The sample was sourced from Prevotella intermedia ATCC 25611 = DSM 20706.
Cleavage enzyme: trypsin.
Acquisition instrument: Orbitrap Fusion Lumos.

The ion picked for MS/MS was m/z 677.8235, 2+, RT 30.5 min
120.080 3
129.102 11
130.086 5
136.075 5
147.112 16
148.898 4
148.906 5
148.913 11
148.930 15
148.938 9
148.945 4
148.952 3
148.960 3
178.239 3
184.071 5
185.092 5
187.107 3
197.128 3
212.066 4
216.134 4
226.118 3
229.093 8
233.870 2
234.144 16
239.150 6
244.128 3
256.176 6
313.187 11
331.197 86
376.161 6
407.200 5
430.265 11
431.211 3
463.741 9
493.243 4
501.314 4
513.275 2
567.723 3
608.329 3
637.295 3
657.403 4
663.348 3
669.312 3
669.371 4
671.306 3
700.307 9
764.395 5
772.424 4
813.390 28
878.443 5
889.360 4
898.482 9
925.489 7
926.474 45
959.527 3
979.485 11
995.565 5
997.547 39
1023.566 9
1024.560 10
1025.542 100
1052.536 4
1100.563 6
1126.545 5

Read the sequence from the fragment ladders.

The 2+ precursor at m/z 677.8235 corresponds to a neutral mass of 1353.632 Da.

y series (read from the C-terminus; start 19.018, water plus a proton):
y1 147.112: +128.094 = K
y2 234.144: +87.032 = S
y4 493.243: +259.099 = a gap that fits C(+57.02) + V, or M + Q (order open)
y6 663.348: +170.105 = a gap that fits A + V, or G + L/I (order open)
y7 764.395: +101.047 = T
y8 878.443: +114.048 = N
y9 979.485: +101.042 = T
y10 1126.545: +147.060 = F
Remaining mass between the last y ion and MH+: 228.09 = a gap that fits D + L/I, or E + V, or M + P, or N + N (order open)

Take a proton (1.007) as the start and read the b series from the N-terminus:
b2 229.093: +228.086 = a gap that fits M + P, or N + N (order open)
b3 376.161: +147.068 = F

Combined: [gap 228.086]FTNT[gap 170.105][gap 259.099]SK. These steps give only the mass of each gap.

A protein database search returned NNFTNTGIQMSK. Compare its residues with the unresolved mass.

228.086: NN, 228.086 by calculation
170.105: GI, 170.106 by calculation
259.099: QM, 259.099 by calculation
Whole peptide: calculated 1353.635 Da, measured 1353.632.

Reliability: confident, 99%
Peak annotations:
mz,ion
120.080,immonium F
129.102,y1-H2O
130.086,y1-NH3
147.112,y1
212.066,b2-NH3
216.134,y2-H2O
229.093,b2
234.144,y2
376.161,b3
431.211,y8-NH3^2+
493.243,y4
663.348,y6
669.312,parent-NH3^2+
764.395,y7
878.443,y8
979.485,y9
1126.545,y10